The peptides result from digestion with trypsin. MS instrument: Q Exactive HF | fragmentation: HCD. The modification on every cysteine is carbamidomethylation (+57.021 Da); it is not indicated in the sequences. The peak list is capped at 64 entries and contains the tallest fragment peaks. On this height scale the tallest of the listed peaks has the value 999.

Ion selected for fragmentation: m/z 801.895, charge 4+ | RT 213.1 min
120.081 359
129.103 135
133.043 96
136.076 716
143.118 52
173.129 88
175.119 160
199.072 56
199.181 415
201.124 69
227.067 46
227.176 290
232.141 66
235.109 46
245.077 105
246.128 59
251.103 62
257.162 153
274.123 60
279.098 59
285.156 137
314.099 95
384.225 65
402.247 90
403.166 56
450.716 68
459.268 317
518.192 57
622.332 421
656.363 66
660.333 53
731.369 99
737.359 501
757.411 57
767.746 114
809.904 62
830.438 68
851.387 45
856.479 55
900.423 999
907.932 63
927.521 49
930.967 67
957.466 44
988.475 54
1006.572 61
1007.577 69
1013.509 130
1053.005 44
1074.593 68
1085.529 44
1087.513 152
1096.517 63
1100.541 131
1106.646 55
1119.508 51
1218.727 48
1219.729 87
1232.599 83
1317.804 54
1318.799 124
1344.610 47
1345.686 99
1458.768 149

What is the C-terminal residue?
Arginine (R).

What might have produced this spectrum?
LLFSYVDGVHDVICLEDESIYDYGGAVR (confident, 99%)

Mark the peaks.
y(1) (175.119), y(4) (402.247), y(5) (459.268), y(6) (622.332), y(7) (737.359), y(8) (900.423), y(8)^2+ (450.716), y(9) (1013.509), y(10) (1100.541), y(12) (1344.610), b(2) (227.176), b(12) (1345.686), b(13) (1458.768), b(14)^2+ (809.904), b(16)^2+ (930.967), b(17)^2+ (988.475), b(18)^2+ (1053.005), b(19)^2+ (1096.517), y(2)-NH3 (257.162), b(19)-H2O^2+ (1087.513), a(2) (199.181), int. SI-CO (173.129), int. SI (201.124), int. ED-H2O (227.067), int. FS (235.109), int. ED (245.077), int. IC-CO (246.128), int. SY (251.103), int. IC (274.123), int. YD (279.098), int. GGAV (285.156), int. CLE (403.166), int. CLED (518.192), imm. F (120.081), imm. C(cam) (133.043), imm. Y (136.076)

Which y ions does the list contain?
y1, y4, y5, y6, y7, y8, y9, y10 and y12.

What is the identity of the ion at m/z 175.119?
The peak at m/z 175.119 is assigned to y(1), which represents the last residue (R), charge 1+.

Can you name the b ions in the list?
b2, b12, b13, b14, b16, b17, b18 and b19.

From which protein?
CHK kinase-like domain-containing protein (101744771, A0A8R2DNN7), residues 135 to 162.